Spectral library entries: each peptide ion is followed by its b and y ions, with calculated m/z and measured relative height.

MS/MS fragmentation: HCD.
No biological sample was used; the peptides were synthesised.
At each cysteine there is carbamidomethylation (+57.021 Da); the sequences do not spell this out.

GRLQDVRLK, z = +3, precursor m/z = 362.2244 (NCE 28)
1) (669.3679 20) = b6
2) (630.3933 120) = y5
3) (570.2994 699) = b5
4) (515.3664 110) = y4
5) (469.7802 40) = b8++
6) (455.2725 60) = b4
7) (436.2716 10) = y7++
8) (416.2980 190) = y3
9) (413.2381 260) = b7++
10) (327.2139 100) = b3
11) (315.7003 20) = y5++
12) (260.1969 40) = y2
13) (258.1868 999) = y4++
14) (214.1299 110) = b2
15) (147.1128 80) = y1

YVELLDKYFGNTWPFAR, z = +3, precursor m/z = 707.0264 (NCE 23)
1) (1443.7155 48) = b12
2) (1171.6034 48) = b9
3) (1095.5370 48) = y9
4) (1024.5350 48) = b8
5) (978.5043 95) = y16++
6) (948.4686 95) = y8
7) (928.9702 999) = y15++
8) (864.4489 380) = y14++
9) (807.9068 285) = y13++
10) (777.4042 48) = y6
11) (751.3647 238) = y12++
12) (722.3614 143) = b12++
13) (676.3566 238) = y5
14) (618.3497 48) = b5
15) (505.2657 143) = b4
16) (490.2773 761) = y4
17) (392.1816 238) = b3
18) (263.1390 476) = b2
19) (245.6423 95) = y4++

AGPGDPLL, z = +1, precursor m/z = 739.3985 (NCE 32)
1) (668.3614 80) = y7
2) (611.3399 460) = y6
3) (608.3038 210) = b7
4) (457.2657 70) = y4
5) (398.1670 390) = b5
6) (342.2387 999) = y3
7) (283.1401 30) = b4
8) (245.1860 140) = y2

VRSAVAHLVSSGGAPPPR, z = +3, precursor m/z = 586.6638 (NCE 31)
1) (1037.5739 70) = y11
2) (924.4897 330) = y10
3) (825.4213 589) = y9
4) (738.3893 210) = y8
5) (721.4104 210) = b7
6) (651.3573 170) = y7
7) (646.8571 80) = b14++
8) (611.3386 80) = b13++
9) (594.3358 90) = y6
10) (584.3515 340) = b6
11) (582.8278 20) = b12++
12) (554.3171 20) = b11++
13) (537.3143 30) = y5
14) (513.3143 30) = b5
15) (510.8011 110) = b10++
16) (467.2851 250) = b9++
17) (466.2773 220) = y4
18) (462.7485 30) = y10++
19) (417.7509 609) = b8++
20) (369.2245 30) = y3
21) (361.2088 999) = b7++
22) (233.6423 20) = y4++
23) (175.1190 30) = y1

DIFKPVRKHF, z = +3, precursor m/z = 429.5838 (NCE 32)
1) (984.5989 16) = b8
2) (911.5574 32) = y7
3) (783.4624 999) = y6
4) (686.4097 32) = y5
5) (587.3412 32) = y4
6) (561.3326 16) = b9++
7) (529.8165 306) = y8++
8) (492.8031 16) = b8++
9) (456.2823 274) = y7++
10) (392.2348 387) = y6++
11) (303.1452 113) = y2
12) (294.1743 16) = y4++
13) (229.1183 113) = b2
14) (166.0863 242) = y1

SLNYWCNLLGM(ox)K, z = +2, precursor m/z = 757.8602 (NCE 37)
1) (1314.5969 20) = y10
2) (1200.5540 60) = y9
3) (1051.4666 10) = b8
4) (1037.4907 230) = y8
5) (851.4114 370) = y7
6) (824.3396 20) = b6
7) (691.3807 180) = y6
8) (664.3090 60) = b5
9) (577.3378 150) = y5
10) (519.2490 10) = y8++
11) (478.2296 140) = b4
12) (464.2537 410) = y4
13) (351.1697 809) = y3
14) (315.1663 649) = b3
15) (294.1482 210) = y2
16) (201.1234 999) = b2
17) (147.1128 250) = y1